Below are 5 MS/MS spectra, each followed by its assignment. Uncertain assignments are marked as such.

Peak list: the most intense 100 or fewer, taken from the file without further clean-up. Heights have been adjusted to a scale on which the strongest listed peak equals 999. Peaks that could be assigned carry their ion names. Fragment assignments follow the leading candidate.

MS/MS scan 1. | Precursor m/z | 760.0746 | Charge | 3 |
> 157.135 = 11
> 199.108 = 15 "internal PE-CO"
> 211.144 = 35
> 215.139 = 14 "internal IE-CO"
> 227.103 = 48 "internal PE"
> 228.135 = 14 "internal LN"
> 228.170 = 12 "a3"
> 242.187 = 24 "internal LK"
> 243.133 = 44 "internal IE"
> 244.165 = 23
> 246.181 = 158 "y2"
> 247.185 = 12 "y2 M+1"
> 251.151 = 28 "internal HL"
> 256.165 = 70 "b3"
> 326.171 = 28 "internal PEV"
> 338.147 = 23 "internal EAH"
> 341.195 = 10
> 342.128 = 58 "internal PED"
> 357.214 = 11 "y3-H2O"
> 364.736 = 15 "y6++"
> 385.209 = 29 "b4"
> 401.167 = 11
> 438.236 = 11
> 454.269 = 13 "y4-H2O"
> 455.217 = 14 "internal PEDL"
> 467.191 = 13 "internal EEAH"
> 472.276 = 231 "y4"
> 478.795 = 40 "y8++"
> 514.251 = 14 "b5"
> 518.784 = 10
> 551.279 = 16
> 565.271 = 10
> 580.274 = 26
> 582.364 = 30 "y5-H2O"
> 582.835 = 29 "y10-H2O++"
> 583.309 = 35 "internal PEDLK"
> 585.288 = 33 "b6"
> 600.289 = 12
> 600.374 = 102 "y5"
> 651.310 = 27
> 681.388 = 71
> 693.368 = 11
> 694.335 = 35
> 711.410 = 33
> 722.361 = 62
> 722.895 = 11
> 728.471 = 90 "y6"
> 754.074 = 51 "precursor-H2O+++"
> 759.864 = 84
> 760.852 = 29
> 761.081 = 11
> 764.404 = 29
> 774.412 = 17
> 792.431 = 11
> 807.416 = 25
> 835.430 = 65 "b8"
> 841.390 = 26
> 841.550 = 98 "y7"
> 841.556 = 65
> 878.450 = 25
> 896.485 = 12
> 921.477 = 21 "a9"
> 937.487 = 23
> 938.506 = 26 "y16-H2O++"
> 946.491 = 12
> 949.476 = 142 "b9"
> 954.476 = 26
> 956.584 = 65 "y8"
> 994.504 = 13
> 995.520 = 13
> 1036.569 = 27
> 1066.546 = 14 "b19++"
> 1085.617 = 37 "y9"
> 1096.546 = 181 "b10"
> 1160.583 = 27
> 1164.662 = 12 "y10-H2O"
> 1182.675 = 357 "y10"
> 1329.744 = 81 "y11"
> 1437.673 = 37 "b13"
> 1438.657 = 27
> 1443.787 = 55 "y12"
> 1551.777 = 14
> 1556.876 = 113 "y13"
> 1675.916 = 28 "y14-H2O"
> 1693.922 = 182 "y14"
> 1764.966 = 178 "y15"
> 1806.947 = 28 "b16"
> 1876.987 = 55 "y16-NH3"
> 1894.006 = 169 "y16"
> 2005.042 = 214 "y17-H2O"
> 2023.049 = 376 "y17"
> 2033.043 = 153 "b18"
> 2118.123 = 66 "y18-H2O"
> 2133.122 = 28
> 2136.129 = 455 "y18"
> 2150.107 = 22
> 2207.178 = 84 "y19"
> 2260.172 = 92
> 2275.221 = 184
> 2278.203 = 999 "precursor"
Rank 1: AAIEEAHLNFPEDLKKPEVK
Confidence in the match: likely

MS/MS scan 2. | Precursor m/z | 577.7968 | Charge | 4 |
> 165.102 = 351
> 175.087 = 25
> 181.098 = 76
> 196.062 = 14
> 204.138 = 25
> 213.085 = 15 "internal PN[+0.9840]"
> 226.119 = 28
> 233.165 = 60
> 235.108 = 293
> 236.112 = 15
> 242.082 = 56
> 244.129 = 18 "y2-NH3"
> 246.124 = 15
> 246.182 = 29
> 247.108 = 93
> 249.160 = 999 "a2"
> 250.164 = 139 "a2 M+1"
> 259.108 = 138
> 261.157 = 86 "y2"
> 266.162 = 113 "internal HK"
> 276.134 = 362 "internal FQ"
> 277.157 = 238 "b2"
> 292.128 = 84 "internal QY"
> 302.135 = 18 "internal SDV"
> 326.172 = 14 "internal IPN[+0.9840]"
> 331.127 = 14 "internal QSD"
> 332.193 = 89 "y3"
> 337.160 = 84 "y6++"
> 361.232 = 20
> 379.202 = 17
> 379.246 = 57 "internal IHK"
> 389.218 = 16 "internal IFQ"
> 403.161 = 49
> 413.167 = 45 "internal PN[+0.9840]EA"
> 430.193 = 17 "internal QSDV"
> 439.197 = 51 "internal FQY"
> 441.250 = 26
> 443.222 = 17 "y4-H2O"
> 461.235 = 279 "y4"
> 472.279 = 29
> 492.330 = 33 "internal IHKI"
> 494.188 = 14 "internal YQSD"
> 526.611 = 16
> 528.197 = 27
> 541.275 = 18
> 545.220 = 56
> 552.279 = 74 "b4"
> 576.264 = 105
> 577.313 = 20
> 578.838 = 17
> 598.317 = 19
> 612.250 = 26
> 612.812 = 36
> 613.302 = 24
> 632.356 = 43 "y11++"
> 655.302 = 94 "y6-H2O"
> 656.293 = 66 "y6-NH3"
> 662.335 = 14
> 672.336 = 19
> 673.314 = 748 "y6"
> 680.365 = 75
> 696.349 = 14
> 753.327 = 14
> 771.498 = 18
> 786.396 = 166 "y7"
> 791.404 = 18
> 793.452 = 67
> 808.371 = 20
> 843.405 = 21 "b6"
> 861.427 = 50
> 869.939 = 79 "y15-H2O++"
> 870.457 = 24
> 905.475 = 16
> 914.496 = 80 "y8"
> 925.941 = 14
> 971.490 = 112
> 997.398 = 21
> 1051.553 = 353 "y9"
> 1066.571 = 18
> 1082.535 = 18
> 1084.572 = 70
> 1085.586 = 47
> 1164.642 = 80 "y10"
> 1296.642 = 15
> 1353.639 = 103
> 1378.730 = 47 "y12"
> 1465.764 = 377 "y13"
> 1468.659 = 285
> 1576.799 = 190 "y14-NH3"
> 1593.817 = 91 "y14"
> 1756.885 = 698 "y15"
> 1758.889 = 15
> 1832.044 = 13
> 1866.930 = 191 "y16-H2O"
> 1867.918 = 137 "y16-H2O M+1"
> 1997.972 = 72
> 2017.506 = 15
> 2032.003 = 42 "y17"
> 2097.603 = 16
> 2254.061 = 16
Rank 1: YIFQYQSDVIHKIPN[+0.9840]EANK
Confidence in the match: near certain
Mods: deamidation on N15; Theoretical neutral mass: 2307.1535 Da; Protein match: Vitellogenin (NEMVEDRAFT_v1g205229, A7S177); Species: Nematostella vectensis; Residues whose order the peaks leave open: Y1-I2, F3-Q4, P14-N15, N18-K19

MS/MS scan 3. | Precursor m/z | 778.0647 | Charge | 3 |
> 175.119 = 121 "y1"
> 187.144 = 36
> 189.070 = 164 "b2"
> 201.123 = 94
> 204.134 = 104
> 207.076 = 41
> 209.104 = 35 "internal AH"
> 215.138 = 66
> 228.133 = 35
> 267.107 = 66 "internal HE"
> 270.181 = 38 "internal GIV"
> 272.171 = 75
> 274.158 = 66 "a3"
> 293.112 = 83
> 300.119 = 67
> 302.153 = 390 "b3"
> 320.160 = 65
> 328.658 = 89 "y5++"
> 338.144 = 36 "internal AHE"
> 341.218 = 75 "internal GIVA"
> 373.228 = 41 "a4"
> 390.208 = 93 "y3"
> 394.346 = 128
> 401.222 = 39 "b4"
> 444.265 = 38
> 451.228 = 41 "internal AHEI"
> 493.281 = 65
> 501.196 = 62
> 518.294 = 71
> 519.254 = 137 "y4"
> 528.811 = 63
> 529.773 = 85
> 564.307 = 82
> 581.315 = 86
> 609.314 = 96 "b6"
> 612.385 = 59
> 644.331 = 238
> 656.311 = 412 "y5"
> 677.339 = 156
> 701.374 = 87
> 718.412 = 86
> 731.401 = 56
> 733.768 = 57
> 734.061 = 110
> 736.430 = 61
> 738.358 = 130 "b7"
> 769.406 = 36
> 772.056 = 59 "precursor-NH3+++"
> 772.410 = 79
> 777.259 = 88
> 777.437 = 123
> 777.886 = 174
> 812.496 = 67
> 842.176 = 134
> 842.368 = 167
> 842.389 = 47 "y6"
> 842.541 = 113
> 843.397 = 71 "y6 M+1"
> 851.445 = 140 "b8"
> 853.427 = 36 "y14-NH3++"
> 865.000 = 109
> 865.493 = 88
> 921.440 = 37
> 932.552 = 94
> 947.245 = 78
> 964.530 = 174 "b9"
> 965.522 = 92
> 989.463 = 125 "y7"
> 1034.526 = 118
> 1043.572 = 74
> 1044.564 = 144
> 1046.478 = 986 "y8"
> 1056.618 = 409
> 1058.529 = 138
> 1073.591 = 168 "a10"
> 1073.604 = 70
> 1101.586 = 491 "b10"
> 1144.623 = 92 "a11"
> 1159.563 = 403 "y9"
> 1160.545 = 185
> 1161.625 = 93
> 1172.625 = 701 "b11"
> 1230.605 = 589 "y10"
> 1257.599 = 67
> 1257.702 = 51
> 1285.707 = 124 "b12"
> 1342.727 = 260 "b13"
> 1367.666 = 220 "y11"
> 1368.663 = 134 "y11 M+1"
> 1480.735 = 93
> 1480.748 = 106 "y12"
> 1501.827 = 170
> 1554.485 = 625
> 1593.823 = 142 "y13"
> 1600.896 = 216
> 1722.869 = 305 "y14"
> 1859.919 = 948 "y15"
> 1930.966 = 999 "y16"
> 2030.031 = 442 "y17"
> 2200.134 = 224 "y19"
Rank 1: MGIVAHEILHALGFWHEQSR selected as M+1
Confidence in the match: near certain
Mods: none; Theoretical neutral mass: 2330.1742 Da; Protein match: Metalloendopeptidase (NEMVEDRAFT_v1g7293, A7T4M8); Species: Nematostella vectensis; Residues whose order the peaks leave open: Q18-S19

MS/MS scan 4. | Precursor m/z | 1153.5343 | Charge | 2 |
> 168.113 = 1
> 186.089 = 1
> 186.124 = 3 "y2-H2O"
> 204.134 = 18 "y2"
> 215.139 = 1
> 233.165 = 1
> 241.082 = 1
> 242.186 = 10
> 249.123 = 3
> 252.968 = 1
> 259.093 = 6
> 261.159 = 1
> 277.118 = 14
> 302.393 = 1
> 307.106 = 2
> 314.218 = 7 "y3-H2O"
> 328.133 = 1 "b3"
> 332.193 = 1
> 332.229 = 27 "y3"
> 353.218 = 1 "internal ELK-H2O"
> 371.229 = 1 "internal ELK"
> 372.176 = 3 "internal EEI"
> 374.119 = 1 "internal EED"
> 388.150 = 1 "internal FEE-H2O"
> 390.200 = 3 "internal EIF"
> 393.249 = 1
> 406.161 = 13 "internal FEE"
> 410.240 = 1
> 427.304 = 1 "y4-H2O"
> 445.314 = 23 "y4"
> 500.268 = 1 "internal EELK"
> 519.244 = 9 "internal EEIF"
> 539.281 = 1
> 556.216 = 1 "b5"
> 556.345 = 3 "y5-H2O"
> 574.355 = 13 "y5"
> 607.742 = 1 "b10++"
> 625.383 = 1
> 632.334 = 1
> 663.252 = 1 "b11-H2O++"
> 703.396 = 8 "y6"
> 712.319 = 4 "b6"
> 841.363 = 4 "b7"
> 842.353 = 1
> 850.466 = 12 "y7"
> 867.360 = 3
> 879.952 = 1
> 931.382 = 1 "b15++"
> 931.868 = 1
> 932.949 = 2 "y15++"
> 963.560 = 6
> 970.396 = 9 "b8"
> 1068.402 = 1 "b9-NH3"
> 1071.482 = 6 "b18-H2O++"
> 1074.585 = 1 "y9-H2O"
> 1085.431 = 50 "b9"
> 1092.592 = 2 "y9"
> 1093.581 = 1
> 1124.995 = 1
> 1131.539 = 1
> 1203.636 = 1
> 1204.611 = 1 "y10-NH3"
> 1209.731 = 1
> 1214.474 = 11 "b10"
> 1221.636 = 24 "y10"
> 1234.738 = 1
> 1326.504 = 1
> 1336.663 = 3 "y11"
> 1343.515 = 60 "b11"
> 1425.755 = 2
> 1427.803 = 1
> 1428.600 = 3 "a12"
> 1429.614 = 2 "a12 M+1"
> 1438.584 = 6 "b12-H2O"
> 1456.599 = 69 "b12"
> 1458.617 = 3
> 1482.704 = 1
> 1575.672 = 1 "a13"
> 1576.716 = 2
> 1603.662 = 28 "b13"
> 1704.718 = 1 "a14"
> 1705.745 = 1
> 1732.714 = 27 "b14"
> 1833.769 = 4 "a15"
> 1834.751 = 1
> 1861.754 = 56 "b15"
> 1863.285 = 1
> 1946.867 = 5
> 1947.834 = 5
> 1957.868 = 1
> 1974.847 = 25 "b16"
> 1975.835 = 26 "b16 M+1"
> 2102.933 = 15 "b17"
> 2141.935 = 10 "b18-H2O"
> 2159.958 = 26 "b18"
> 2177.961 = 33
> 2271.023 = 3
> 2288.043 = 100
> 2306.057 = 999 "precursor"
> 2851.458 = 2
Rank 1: C[+39.9949]LANNREEDEEIFEELKGK
Confidence in the match: likely

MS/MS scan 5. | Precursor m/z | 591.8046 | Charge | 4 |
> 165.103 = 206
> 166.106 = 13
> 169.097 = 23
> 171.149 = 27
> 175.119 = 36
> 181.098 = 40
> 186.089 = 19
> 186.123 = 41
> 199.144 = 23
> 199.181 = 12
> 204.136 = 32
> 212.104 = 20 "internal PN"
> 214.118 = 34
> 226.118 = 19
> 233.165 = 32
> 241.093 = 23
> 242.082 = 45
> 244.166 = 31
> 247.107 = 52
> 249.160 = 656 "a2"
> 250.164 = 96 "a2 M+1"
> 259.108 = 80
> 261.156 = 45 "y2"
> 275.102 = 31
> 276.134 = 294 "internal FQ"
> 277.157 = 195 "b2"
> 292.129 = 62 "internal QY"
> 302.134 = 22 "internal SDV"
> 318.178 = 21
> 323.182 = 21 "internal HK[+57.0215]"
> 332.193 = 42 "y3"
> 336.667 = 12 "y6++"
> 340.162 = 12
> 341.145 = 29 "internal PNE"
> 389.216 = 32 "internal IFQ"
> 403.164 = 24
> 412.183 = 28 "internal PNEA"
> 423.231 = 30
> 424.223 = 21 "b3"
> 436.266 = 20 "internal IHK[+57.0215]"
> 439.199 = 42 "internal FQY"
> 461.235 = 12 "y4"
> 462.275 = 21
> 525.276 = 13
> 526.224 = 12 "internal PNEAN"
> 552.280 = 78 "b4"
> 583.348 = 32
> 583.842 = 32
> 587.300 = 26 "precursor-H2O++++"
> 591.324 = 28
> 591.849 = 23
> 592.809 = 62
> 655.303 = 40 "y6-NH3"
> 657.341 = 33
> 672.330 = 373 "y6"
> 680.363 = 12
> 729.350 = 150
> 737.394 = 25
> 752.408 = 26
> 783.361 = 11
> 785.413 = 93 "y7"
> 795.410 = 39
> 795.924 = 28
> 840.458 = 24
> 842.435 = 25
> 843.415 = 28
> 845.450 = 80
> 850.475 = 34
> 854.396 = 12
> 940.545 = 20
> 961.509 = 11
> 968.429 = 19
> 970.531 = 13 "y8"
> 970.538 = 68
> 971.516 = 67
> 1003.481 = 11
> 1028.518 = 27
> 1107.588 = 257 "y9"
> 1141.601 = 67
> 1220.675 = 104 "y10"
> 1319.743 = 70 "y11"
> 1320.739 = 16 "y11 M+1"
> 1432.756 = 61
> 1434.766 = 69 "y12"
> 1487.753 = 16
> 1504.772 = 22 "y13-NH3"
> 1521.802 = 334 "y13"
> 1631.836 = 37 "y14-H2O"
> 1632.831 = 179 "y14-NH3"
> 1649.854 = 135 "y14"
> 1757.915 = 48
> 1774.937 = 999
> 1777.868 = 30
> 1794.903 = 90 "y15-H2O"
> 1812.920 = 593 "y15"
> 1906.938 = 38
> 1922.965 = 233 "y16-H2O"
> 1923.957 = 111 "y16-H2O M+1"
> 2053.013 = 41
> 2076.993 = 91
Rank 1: YIFQYQSDVIHK[+57.0215]IPNEANK
Confidence in the match: likely
Alternative assignments: YIFQYQSDVIH[+57.0215]KIPNEANK - long shot

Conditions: The sample is from Nematostella vectensis. Proteins were digested with trypsin. Spectra from Q Exactive. Peaks come from MaxQuant's processed lists, in which most multiply charged fragments are given as 1+.